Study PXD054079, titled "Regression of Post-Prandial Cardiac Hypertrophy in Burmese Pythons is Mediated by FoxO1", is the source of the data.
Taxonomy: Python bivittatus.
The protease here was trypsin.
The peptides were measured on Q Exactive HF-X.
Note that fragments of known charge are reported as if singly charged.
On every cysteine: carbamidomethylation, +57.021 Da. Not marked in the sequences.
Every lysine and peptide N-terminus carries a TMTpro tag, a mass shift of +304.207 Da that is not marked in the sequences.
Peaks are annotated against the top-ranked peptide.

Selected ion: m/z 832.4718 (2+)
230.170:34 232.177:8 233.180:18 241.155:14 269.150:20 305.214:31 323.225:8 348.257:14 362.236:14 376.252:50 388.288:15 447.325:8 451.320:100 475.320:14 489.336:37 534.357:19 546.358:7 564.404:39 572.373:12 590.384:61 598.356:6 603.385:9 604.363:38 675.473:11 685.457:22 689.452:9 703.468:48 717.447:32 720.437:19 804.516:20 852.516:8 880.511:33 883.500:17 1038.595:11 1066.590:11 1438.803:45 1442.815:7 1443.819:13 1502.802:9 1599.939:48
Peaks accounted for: 451.32 y1, 598.36 y2, 362.24 b1, 475.32 b2, 604.36 b3, 717.45 b4, 880.51 b5, 1066.59 b6, 534.36 y2-CH4SO, 720.44 y3-CH4SO, 883.50 y4-CH4SO, 447.33 a2, 689.45 a4, 852.52 a5, 1038.60 a6, 305.21 intact tag
Proposed peptide: GIEIYWM[+15.9949]K - 99%
Formula: C66[13C]14H124N12[15N]4O19S
Share of listed intensity explained: 39%
Backbone bonds with an ion: 7 of 7
From protein: Inter-alpha-trypsin inhibitor heavy chain H3 (LOC103062259, A0A9F2RDP0)
Location: 42-49
Taxon: Python bivittatus
Measured neutral mass: 1662.929 Da